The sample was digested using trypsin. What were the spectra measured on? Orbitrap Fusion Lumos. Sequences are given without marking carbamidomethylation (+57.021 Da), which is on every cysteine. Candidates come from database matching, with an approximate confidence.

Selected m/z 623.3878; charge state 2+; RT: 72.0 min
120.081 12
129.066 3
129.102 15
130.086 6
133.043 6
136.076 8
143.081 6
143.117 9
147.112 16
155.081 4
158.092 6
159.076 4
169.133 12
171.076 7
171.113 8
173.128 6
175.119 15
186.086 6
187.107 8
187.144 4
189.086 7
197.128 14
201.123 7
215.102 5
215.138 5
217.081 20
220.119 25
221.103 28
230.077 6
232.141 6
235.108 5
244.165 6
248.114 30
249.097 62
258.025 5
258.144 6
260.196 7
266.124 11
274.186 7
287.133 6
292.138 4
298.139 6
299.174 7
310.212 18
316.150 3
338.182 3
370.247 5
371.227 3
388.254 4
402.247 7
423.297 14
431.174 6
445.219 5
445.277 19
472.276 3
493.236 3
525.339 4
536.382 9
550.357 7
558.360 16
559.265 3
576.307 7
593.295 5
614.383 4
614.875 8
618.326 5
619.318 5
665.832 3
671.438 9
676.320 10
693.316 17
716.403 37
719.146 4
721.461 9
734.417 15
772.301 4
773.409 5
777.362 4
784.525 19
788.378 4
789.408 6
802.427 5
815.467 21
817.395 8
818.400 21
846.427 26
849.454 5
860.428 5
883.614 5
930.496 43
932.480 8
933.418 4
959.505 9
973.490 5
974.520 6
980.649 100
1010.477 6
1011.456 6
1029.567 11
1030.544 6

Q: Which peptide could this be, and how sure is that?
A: QHPVLIIGQLK
Confidence: 99%

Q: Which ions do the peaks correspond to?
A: y1-H2O (129.102) | y1-NH3 (130.086) | y1 (147.112) | b2-H2O (248.114) | b2-NH3 (249.097) | y2 (260.196) | b2 (266.124) | PVL internal (310.212) | y3-H2O (370.247) | y3-NH3 (371.227) | y3 (388.254) | PVLI internal (423.297) | b4-NH3 (445.219) | y4 (445.277) | PVLII internal (536.382) | y5 (558.360) | p-H2O++ (614.383) | p-NH3++ (614.875) | y6 (671.438) | y7 (784.525) | y9 (980.649)

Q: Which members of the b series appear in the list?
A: b2.

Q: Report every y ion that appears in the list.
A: y1, y2, y3, y4, y5, y6, y7 and y9.

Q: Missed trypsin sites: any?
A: None were missed.

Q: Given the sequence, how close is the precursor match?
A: Error in ppm: +0.4 (calculated m/z 623.3875).